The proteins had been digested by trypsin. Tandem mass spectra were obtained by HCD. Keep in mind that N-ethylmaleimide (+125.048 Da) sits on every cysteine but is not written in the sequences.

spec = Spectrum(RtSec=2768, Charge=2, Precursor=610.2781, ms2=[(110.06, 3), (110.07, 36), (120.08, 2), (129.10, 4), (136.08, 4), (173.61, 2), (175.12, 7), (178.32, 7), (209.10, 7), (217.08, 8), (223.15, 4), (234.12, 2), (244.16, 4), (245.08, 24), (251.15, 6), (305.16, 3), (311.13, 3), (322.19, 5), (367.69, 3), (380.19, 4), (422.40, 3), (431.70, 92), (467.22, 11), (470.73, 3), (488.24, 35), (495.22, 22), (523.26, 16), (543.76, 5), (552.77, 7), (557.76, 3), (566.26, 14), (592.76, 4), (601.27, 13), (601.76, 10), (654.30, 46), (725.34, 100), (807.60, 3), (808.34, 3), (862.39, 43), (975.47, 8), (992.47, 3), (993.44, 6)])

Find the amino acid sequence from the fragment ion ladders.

With m/z 610.2781 and charge 2+, the precursor has a neutral mass of 1218.542 Da.

y series, read from the C-terminus, starting from water plus a proton (19.018):
y1 175.12: +156.10 = R
y2 322.19: +147.07 = F
y4 523.26: +201.07 = a gap that could be N + S
y5 654.30: +131.04 = M
y6 725.34: +71.04 = A
y7 862.39: +137.05 = H
From the last y ion to the whole peptide (MH+): 357.16 = residues left unassigned

In the b series, reading runs from the N-terminus and begins at a proton (1.007):
b2 245.08: +244.07 = a gap that could be D + E, or M(+15.99) + P
b4 495.22: +250.14 = a gap that could be H + L/I
b5 566.26: +71.04 = A

b 245.08 plus y 862.39 differs from the neutral mass plus two protons by 113.09 = L/I

Result: <gap 244.07>LHAM<gap 201.07>FR, incomplete where a mass is shown. I and L are not distinguished.

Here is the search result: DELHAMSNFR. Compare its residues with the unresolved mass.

The gap of 244.07 is DE, calculated 244.070.
The gap of 201.07 is SN, calculated 201.075.
The whole peptide comes to 1218.545 Da, against 1218.542 measured.

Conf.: 0.99
Explained peaks: 110.07 [immonium H], 120.08 [immonium F], 175.12 [y1], 209.10 [int HA], 217.08 [a2], 223.15 [int LH-CO], 245.08 [b2], 251.15 [int LH], 305.16 [y2-NH3], 322.19 [y2], 380.19 [int ELH], 431.70 [y7(2+)], 467.22 [a4], 488.24 [y8(2+)], 495.22 [b4], 523.26 [y4], 543.76 [y9-H2O(2+)], 552.77 [y9(2+)], 566.26 [b5], 601.27 [prec-H2O(2+)], 601.76 [prec-NH3(2+)], 654.30 [y5], 725.34 [y6], 862.39 [y7]